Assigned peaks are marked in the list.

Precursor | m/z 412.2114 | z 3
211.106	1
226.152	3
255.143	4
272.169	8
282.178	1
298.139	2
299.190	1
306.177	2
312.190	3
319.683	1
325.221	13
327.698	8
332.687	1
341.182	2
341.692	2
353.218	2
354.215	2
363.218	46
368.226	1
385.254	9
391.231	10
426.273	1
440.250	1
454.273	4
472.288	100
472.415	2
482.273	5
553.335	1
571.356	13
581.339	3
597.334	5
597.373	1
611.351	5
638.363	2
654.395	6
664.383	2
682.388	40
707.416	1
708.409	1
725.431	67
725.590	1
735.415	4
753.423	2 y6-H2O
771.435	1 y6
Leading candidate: MFNAEERLPK (60%)
Observed mass: 1233.612 Da

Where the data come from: The material is from Candidatus Lokiarchaeum ossiferum. Peptides were produced with trypsin as the protease. The instrument in this experiment was timsTOF HT.